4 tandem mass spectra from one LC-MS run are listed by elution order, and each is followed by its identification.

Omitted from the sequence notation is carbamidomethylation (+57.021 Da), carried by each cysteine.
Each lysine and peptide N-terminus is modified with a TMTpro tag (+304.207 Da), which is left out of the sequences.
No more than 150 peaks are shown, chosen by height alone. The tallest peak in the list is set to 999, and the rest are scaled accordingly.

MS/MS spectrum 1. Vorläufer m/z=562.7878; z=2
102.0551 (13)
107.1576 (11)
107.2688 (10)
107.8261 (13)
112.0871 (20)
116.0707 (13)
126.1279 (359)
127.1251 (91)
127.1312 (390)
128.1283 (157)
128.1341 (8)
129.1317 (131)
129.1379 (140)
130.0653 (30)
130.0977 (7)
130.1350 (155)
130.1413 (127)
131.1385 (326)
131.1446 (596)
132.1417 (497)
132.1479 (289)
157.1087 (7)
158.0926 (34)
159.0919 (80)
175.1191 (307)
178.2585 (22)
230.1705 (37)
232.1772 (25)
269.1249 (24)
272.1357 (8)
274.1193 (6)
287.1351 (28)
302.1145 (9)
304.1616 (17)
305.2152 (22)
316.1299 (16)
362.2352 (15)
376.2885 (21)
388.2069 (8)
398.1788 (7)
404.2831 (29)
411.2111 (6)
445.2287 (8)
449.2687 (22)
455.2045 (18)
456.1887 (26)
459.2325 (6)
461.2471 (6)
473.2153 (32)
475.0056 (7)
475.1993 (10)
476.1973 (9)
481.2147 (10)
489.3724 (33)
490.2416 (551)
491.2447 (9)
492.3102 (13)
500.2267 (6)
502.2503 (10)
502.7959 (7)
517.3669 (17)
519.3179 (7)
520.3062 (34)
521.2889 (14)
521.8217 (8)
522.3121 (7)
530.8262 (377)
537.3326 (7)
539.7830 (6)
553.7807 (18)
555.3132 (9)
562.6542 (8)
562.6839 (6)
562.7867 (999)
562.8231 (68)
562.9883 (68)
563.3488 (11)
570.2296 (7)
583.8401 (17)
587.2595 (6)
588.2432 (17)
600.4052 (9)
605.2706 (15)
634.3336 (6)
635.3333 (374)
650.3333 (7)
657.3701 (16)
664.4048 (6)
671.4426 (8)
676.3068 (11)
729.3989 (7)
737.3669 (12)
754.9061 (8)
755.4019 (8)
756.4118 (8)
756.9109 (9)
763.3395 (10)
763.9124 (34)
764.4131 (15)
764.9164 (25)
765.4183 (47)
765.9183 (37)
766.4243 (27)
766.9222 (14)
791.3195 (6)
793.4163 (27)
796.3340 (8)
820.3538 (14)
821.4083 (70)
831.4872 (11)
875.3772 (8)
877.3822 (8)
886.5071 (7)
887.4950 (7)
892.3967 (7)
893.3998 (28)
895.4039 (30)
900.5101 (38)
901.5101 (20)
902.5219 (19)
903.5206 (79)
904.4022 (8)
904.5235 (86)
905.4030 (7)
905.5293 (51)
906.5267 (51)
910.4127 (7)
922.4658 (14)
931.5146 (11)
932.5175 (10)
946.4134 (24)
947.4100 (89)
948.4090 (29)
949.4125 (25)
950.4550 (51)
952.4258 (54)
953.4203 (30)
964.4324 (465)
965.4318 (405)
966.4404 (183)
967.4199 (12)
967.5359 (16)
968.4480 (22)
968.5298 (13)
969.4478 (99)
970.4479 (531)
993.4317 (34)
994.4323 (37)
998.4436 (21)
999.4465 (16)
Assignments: y1 at 175.12, y2 at 304.16, y3 at 490.24, y4 at 605.27, y5 at 676.31, y6 at 763.34, b1 at 362.24, b2 at 449.27, b3 at 520.31, b4 at 635.33, b5 at 821.41, b6 at 950.46, y1-18 at 157.11, y1-17 at 158.09, y2-17 at 287.14, y3-17 at 473.22, y4-18 at 587.26, y4-17 at 588.24, a3 at 492.31, a5 at 793.42, a6 at 922.47, p-18^2 at 553.78, p^2 at 562.79, imm(E) at 102.06, imm(R-17) at 112.09, imm(W) at 159.09, cleaved tag at 305.22, tag reporter at 126.13, tag reporter at 127.13, tag reporter at 127.13, tag reporter at 128.13, tag reporter at 128.13, tag reporter at 129.13, tag reporter at 129.14, tag reporter at 130.14, tag reporter at 130.14, tag reporter at 131.14, tag reporter at 131.14, tag reporter at 132.14, tag reporter at 132.15, y3 13C at 491.24
ID: GSADWER, 99%
PTMs: only the fixed ones; Share of listed intensity explained: 60%; Bond coverage: 6 of 6

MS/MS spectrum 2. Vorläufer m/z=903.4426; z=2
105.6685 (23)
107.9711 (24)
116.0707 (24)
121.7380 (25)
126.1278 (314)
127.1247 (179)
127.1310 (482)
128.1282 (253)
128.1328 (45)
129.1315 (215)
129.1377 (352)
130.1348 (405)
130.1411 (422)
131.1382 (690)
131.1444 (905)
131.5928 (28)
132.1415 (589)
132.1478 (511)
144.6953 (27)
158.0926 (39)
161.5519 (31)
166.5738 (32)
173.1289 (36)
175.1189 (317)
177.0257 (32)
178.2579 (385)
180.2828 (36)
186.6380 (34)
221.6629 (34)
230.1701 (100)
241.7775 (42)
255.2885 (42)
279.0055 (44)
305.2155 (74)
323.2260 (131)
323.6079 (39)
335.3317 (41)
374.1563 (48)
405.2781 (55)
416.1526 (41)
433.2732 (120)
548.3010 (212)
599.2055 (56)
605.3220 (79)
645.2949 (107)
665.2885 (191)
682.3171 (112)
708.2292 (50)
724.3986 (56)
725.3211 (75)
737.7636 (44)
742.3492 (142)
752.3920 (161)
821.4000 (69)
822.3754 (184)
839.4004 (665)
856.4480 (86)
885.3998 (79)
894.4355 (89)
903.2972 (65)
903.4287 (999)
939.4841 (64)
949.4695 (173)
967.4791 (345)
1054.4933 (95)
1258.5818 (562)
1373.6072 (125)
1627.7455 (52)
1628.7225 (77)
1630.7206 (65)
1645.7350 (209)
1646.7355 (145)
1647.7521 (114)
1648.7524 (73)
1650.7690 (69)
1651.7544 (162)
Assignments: y1 at 175.12, y6 at 645.29, y7 at 742.35, y8 at 839.40, y10 at 1054.49, y12 at 1258.58, y13 at 1373.61, b1 at 433.27, b2 at 548.30, b3 at 605.32, b4 at 752.39, b6 at 967.48, y1-17 at 158.09, y7-17 at 725.32, y8-17 at 822.38, b6-18 at 949.47, a1 at 405.28, a4 at 724.40, a6 at 939.48, p-18^2 at 894.44, cleaved tag at 305.22, tag reporter at 126.13, tag reporter at 127.12, tag reporter at 127.13, tag reporter at 128.13, tag reporter at 128.13, tag reporter at 129.13, tag reporter at 129.14, tag reporter at 130.13, tag reporter at 130.14, tag reporter at 131.14, tag reporter at 131.14, tag reporter at 132.14, tag reporter at 132.15
ID: QDGFSQPPPGNSDR, 99%
PTMs: only the fixed ones; Share of listed intensity explained: 69%; Bond coverage: 8 of 13

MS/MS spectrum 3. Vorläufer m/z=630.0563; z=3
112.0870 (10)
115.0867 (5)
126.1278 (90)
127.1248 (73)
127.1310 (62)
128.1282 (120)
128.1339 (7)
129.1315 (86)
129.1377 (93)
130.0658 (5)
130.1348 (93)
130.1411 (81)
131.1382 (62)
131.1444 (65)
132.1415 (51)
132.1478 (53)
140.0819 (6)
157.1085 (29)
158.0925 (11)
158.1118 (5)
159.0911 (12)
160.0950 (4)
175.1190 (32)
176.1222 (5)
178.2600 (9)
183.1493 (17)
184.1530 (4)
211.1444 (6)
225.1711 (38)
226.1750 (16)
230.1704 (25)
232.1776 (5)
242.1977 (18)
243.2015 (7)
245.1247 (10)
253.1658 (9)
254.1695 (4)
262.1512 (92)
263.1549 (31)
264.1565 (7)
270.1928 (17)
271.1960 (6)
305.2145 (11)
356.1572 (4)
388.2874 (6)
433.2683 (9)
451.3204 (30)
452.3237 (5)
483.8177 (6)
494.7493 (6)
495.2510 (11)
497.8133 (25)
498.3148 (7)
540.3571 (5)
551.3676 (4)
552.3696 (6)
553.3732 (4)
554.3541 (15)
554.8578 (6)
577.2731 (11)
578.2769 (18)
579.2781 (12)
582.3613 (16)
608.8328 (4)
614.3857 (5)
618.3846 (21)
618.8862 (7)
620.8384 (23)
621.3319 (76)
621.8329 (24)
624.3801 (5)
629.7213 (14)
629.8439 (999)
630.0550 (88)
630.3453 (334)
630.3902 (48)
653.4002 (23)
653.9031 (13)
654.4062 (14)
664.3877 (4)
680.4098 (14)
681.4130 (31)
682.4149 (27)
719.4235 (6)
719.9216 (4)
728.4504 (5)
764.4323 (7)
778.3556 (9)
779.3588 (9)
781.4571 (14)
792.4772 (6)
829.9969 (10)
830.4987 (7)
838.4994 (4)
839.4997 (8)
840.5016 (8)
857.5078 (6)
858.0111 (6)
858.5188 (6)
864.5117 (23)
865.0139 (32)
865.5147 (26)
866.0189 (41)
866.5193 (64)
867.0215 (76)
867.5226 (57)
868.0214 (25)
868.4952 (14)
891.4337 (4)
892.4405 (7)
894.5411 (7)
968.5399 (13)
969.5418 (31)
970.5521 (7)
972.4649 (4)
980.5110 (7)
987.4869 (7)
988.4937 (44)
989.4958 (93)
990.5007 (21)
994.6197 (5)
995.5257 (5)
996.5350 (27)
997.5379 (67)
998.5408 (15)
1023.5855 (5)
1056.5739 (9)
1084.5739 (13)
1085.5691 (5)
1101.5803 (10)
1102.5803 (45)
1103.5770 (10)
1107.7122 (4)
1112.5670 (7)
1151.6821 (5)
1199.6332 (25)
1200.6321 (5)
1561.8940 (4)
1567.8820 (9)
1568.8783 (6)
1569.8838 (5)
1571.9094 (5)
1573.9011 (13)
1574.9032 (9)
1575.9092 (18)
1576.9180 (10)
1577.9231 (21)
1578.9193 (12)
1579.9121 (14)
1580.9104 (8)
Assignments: y1 at 451.32, y2 at 582.36, y3 at 653.40, y4 at 781.46, y5 at 894.54, y6 at 1023.59, y7^2 at 728.45, b3 at 994.62, b3^2 at 497.81, b4 at 1107.71, b4^2 at 554.35, b5^2 at 618.38, b7^2 at 719.42, y4-17 at 764.43, p-17^3 at 624.38, p^3 at 630.06, cleaved tag at 305.21, tag reporter at 126.13, tag reporter at 127.12, tag reporter at 127.13, tag reporter at 128.13, tag reporter at 128.13, tag reporter at 129.13, tag reporter at 129.14, tag reporter at 130.13, tag reporter at 130.14, tag reporter at 131.14, tag reporter at 131.14, tag reporter at 132.14, tag reporter at 132.15, y1 13C at 452.32, b3^2 13C at 498.31, b4^2 13C at 554.86, b5^2 13C at 618.89, p^3 13C at 630.39, y3 13C at 654.41, b7^2 13C at 719.92
ID: QKEIQAMK, 90%
PTMs: only the fixed ones; Share of listed intensity explained: 29%; Bond coverage: 7 of 7

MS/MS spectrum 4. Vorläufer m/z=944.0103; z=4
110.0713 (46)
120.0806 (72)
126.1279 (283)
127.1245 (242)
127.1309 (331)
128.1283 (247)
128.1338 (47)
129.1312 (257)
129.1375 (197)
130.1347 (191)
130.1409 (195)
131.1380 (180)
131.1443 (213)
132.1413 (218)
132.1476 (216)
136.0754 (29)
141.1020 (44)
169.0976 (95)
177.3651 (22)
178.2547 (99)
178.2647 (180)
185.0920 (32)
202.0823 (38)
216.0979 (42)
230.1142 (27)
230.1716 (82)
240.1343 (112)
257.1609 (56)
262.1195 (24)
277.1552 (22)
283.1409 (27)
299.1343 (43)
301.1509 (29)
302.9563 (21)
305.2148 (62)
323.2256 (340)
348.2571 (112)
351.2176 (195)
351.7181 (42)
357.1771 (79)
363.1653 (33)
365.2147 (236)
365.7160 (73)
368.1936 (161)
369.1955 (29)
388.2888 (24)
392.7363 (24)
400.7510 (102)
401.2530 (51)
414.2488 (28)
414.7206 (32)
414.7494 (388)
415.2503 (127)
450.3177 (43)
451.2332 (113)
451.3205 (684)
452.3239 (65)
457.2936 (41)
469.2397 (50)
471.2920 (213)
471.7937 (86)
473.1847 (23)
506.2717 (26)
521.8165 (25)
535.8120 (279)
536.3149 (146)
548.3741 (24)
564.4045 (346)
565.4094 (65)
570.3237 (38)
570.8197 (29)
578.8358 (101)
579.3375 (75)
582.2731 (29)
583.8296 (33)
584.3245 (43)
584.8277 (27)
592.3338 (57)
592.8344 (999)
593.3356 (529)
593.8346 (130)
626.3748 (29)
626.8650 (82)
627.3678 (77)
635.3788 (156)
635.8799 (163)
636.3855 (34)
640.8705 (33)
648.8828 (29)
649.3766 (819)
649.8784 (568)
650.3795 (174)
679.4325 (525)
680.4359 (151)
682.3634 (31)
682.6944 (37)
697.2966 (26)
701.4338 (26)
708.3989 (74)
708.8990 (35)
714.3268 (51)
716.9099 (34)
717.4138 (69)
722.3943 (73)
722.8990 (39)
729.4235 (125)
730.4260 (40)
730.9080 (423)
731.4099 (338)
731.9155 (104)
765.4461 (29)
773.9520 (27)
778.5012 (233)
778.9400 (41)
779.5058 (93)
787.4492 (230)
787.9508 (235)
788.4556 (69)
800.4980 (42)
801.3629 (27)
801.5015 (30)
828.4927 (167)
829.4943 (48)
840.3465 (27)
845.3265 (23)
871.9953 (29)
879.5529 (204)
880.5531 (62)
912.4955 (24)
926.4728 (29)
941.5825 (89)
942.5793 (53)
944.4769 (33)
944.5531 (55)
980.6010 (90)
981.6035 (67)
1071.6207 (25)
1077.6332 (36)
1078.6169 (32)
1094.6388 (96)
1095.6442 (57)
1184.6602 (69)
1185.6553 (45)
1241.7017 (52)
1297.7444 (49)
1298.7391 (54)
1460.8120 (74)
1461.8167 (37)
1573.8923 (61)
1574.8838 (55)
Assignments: y1 at 451.32, y2 at 564.40, y3 at 679.43, y4 at 778.50, y5 at 879.55, y6 at 980.60, y7 at 1094.64, y8 at 1241.70, b4 at 729.42, b4^2 at 365.21, b5 at 828.49, b5^2 at 414.75, b6 at 941.58, b6^2 at 471.29, b7^2 at 535.81, b8 at 1184.66, b8^2 at 592.83, b9 at 1297.74, b9^2 at 649.38, b10 at 1460.81, b10^2 at 730.91, b11 at 1573.89, b11^2 at 787.45, b8-18^2 at 583.83, b8-17^2 at 584.32, b10-17^2 at 722.39, b11-17^2 at 778.94, a5 at 800.50, internal PA-28 at 141.10, internal PA at 169.10, internal NS at 202.08, internal NT at 216.10, internal QT at 230.11, internal PAA at 240.13, internal FN at 262.12, internal IY at 277.16, internal AQT-18 at 283.14, internal AQT at 301.15, internal IEN at 357.18, internal TFN at 363.17, internal PAAQ at 368.19, internal PAAQT at 469.24, imm(H) at 110.07, imm(F) at 120.08, imm(Y) at 136.08, cleaved tag at 305.21, tag reporter at 126.13, tag reporter at 127.12, tag reporter at 127.13, tag reporter at 128.13, tag reporter at 128.13, tag reporter at 129.13, tag reporter at 129.14, tag reporter at 130.13, tag reporter at 130.14, tag reporter at 131.14, tag reporter at 131.14, tag reporter at 132.14, tag reporter at 132.15, b4^2 13C at 365.72, internal PAAQ 13C at 369.20, b5^2 13C at 415.25, y1 13C at 452.32, b6^2 13C at 471.79, b7^2 13C at 536.31, y2 13C at 565.41, b8-17^2 13C at 584.83, b8^2 13C at 593.34, b8^2 13C2 at 593.83, b9^2 13C at 649.88, b9^2 13C2 at 650.38, y3 13C at 680.44, b10-17^2 13C at 722.90, b4 13C at 730.43, b10^2 13C at 731.41, b10^2 13C2 at 731.92, y4 13C at 779.51, b11^2 13C at 787.95, b11^2 13C2 at 788.46, a5 13C at 801.50, b5 13C at 829.49, y5 13C at 880.55, b6 13C at 942.58, y6 13C at 981.60, y7 13C at 1095.64, b8 13C at 1185.66, b9 13C at 1298.74, b10 13C at 1461.82, b11 13C at 1574.88
ID: VSTHVIENIYLPAAQTMNSGTFNTTVDIK, 99%
PTMs: only the fixed ones; Share of listed intensity explained: 80%; Bond coverage: 16 of 28

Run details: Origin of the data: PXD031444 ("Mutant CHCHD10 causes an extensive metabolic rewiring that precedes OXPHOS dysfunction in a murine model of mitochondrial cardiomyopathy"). Sample from Mus musculus. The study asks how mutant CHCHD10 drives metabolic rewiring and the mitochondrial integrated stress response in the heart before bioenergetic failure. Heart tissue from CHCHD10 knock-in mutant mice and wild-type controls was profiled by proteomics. Conditions of this sample: material: heart. Protein cleavage by trypsin. Mass spectrometer Orbitrap Fusion Lumos, fragmentation HCD.